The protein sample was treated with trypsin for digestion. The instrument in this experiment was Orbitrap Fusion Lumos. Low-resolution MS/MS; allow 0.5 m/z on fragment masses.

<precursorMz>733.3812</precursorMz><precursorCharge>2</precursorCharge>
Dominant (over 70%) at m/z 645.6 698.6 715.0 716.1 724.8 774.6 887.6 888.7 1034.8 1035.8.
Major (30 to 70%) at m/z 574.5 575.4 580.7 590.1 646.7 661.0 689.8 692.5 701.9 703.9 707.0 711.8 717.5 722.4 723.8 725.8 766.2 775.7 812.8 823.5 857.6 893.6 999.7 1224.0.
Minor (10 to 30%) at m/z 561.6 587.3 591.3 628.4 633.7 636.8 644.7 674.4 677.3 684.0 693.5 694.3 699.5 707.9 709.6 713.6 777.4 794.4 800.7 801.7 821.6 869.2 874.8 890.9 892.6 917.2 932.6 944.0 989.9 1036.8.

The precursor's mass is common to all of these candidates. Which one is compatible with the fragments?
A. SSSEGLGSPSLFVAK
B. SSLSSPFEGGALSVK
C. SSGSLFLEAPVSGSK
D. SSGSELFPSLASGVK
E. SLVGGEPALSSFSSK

C: SSGSLFLEAPVSGSK. The b and y ions that match come to 3 for A, 5 for B, 10 for C, 7 for D and 3 for E.

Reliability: 99%
Annotation: y(6) = 574.5; y(7) = 645.6; y(8) = 774.6; y(9) = 887.6; y(10) = 1034.8; b(7) = 692.5; b(8) = 821.6; b(9) = 892.6; precursor-H2O²⁺ = 724.8; y(7)+i = 646.7; y(8)+i = 775.7